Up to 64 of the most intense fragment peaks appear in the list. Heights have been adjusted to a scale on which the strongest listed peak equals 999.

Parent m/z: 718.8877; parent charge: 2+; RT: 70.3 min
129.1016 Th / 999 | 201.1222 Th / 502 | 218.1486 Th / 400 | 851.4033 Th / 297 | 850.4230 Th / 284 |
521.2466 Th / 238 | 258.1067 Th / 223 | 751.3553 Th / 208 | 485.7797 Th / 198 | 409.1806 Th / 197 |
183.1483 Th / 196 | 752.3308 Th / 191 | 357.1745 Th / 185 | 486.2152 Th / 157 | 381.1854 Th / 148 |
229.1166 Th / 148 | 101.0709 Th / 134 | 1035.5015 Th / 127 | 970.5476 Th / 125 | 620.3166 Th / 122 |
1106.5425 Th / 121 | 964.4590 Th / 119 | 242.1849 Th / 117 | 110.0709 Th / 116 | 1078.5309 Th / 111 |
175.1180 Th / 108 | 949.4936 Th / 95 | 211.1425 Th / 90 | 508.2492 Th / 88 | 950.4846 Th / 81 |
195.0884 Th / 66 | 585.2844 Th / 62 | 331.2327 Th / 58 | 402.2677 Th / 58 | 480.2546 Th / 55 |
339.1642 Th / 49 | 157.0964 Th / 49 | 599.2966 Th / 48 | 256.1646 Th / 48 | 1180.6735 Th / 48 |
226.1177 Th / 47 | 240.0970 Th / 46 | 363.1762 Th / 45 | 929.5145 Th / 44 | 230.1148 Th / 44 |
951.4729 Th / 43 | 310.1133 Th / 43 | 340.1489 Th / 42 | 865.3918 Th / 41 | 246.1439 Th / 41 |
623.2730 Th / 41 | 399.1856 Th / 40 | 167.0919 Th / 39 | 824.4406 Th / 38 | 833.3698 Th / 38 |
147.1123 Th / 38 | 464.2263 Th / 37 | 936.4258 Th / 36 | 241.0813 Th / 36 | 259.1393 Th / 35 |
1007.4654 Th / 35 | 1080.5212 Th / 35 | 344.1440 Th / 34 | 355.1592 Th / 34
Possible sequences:
- VDGHVDEVLAALKA [99%]
Formula: C63H105N17O21; Calculated mass: 1435.7671 Da; Error: -4.3 ppm; Share of listed intensity explained: 29%; Backbone bonds with an ion: 7 of 13; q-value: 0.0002
Annotation: 218.1486: y2, 331.2327: y3, 402.2677: y4, 929.5145: y9, 409.1806: b4, 508.2492: b5, 623.2730: b6, 964.4590: b9, 1035.5015: b10, 1106.5425: b11, 201.1222: y2-NH3, 833.3698: b8-H2O, 381.1854: a4, 480.2546: a5, 256.1646: LAA internal, 310.1133: DGH internal, 344.1440: VDE internal, 110.0709: immonium H
Likely also present: DIQEVVMVGGMTR/2 at m/z 717.85, with 175.1180: y1, 229.1166: b2, 357.1745: b3, 464.2263: y4, 486.2152: b4, 521.2466: y5, 585.2844: b5, 620.3166: y6, 751.3553: y7, 850.4230: y8, 949.4936: y9, 1078.5309: y10

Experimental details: Organism: Nitrospira moscoviensis. Peptides were generated by digestion with trypsin. These spectra were measured on Q Exactive.